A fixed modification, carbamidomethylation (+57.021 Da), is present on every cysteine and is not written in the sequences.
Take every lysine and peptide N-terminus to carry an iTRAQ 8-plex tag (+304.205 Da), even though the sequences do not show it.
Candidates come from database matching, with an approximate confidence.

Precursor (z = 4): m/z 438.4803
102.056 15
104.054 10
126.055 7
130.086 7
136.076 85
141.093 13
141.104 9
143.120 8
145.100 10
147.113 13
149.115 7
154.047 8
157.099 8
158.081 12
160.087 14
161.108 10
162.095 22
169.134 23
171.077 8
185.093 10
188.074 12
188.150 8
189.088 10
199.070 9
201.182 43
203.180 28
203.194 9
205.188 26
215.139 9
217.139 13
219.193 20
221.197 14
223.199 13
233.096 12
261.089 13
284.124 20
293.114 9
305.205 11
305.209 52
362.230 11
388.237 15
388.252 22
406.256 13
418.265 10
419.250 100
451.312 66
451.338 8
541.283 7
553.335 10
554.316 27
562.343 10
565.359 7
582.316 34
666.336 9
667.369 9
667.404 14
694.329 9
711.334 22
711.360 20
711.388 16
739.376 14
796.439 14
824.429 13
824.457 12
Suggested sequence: NYELMESEK
Conf.: 99%
Modified residues: only the fixed ones; Elemental formula: C62[13C]14H123N17[15N]2O25S; Precursor mass error: -8.4 ppm; Backbone bonds with an ion: 7 of 8; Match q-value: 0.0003; Protein match: Erlin (ERLIN2, A0ABI7ZYQ8); Species: Felis catus; Measured neutral mass: 1749.892 Da
Ion assignments:
imm(E)	102.056
imm(M)	104.054
imm(Y)	136.076
tag ion	305.209
b(1)	419.250
y(1)	451.312
a(2)	554.316
y(2)-H2O	562.343
b(2)	582.316
y(3)	667.404
b(3)-NH3	694.329
b(3)	711.360
y(4)	796.439
b(4)	824.457

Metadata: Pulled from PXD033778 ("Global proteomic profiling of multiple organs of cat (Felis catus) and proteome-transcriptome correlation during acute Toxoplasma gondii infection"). Sampled organism(s): Felis catus. Digest: trypsin. Source instrument: TripleTOF 5600.